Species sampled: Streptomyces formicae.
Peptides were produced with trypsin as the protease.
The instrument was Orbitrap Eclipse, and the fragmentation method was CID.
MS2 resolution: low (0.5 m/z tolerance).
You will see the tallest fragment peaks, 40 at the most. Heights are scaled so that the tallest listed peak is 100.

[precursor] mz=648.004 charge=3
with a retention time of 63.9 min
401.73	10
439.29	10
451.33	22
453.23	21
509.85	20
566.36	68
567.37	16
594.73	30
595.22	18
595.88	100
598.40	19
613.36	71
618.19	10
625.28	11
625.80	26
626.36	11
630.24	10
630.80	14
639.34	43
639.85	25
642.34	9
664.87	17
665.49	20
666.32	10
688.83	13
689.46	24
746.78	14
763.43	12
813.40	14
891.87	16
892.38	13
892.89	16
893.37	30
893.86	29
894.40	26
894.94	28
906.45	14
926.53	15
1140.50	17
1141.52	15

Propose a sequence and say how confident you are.
[TMTpro]-LFGGEC[Carbamidomethyl]GDHVDK[TMTpro], 99%

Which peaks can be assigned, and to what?
y4++	401.73
y1+	451.33
y2+	566.36
y2+ 13C	567.37
b9++	639.34
precursor-H2O+++	642.34
y3+	665.49
y3+ 13C	666.32
b10++	688.83
b11++	746.78
b8+	1140.50
b8+ 13C	1141.52